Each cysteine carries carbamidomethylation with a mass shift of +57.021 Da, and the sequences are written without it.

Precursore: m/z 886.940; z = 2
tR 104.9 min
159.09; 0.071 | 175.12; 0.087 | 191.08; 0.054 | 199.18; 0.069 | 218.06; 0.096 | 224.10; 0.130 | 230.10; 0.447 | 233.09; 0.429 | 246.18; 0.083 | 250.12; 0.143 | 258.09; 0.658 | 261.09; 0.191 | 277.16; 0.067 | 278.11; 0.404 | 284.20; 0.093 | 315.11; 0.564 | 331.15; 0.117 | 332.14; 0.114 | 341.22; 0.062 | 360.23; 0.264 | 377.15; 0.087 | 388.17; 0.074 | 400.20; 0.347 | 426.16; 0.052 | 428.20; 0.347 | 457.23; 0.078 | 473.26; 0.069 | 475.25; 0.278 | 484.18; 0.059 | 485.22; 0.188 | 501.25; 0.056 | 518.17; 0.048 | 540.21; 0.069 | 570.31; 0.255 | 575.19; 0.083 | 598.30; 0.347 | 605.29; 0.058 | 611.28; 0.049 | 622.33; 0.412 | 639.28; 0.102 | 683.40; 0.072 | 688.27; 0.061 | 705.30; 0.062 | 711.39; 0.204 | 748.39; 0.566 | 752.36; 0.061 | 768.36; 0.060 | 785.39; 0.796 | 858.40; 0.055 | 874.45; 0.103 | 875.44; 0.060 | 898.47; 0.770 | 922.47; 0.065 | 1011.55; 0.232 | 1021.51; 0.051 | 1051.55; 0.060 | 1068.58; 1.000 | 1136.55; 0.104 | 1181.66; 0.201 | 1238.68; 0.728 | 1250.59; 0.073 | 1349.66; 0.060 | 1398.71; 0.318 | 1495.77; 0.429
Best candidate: YNPCGLGIIYFDNVK
Estimated confidence: high
Mods: only the fixed ones; Molecular formula: C82H121N19O23S; Calculated mass: 1771.8603 Da; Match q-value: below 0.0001; Protein: Peptidase S1 domain-containing protein (A0A8R2AHA7); Position in protein: 30-44; Neutral mass: 1771.865 Da; Residues the ladder does not order: Y1-N2, V14-K15
Interpreted peaks: CG internal at 218.06, PC-CO internal at 230.10, y2 at 246.18, a2 at 250.12, PC internal at 258.09, b2-NH3 at 261.09, IY internal at 277.16, b2 at 278.11, LGI internal at 284.20, PCG internal at 315.11, CGL internal at 331.15, GLGI internal at 341.22, y3 at 360.23, FDN internal at 377.15, CGLG internal at 388.17, YFD internal at 426.16, PCGL internal at 428.20, y4 at 475.25, PCGLG internal at 485.22, b4-NH3 at 518.17, YFDN internal at 540.21, b5-NH3 at 575.19, PCGLGI internal at 598.30, y5-NH3 at 605.29, y5 at 622.33, b6-NH3 at 688.27, b6 at 705.30, y13^2 at 748.39, y6-NH3 at 768.36, y6 at 785.39, y7 at 898.47, y8 at 1011.55, y9-NH3 at 1051.55, y9 at 1068.58, y10 at 1181.66, y11 at 1238.68, y12 at 1398.71, y13 at 1495.77

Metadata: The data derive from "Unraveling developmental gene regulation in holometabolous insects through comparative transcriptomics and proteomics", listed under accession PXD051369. The sample derives from Bombyx mori. Conditions of this sample: material: whole animal; time: pupa, day 3 post-pupation; stage: pupa. Peptides were generated by digestion with trypsin. Run on Orbitrap Exploris 480, fragmented with HCD.